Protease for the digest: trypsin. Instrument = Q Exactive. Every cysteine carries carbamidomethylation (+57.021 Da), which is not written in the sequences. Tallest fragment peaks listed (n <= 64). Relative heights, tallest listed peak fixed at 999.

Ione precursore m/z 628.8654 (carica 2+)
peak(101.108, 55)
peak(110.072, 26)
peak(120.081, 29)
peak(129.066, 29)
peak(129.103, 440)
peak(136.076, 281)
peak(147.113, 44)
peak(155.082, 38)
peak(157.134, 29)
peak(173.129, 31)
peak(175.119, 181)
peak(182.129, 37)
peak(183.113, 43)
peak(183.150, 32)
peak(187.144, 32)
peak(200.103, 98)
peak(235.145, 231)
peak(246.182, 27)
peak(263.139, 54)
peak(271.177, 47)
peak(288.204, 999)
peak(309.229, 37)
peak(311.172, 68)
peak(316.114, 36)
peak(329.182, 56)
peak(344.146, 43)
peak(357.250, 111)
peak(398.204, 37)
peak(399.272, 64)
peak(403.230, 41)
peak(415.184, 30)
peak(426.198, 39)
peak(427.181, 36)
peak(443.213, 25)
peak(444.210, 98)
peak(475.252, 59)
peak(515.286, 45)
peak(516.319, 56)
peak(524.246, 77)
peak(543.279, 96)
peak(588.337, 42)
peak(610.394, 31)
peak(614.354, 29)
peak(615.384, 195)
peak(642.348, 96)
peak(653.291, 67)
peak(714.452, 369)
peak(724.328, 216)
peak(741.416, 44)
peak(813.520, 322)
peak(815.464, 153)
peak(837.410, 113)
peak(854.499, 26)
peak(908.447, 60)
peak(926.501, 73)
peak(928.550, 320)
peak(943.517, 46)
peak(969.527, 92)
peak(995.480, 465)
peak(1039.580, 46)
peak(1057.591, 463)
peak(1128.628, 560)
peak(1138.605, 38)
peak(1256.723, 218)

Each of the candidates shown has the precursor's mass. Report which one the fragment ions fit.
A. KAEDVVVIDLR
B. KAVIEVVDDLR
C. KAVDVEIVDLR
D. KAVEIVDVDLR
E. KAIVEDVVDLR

A (KAEDVVVIDLR). How many b and y ions match? 17 for A, 7 for B, 9 for C, 7 for D and 7 for E.

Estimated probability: 99%
Fragment matches: 175.119 [y1] | 288.204 [y2] | 403.230 [y3] | 516.319 [y4] | 615.384 [y5] | 714.452 [y6] | 813.520 [y7] | 928.550 [y8] | 1057.591 [y9] | 1128.628 [y10] | 329.182 [b3] | 444.210 [b4] | 543.279 [b5] | 642.348 [b6] | 741.416 [b7] | 854.499 [b8] | 969.527 [b9] | 271.177 [y2-NH3] | 1039.580 [y9-H2O] | 182.129 [b2-H2O] | 183.113 [b2-NH3] | 311.172 [b3-H2O] | 426.198 [b4-H2O] | 427.181 [b4-NH3] | 263.139 [b5-H2O^2+] | 101.108 [a1] | 515.286 [a5] | 614.354 [a6] | 1256.723 [p] | 316.114 [internal-AED] | 344.146 [internal-EDV] | 415.184 [internal-AEDV] | 443.213 [internal-EDVV]
Probably mixed in: YVSALAEAYDR/2 at m/z 629.31, with 524.246 [y4] | 653.291 [y5] | 724.328 [y6] | 837.410 [y7] | 908.447 [y8] | 995.480 [y9]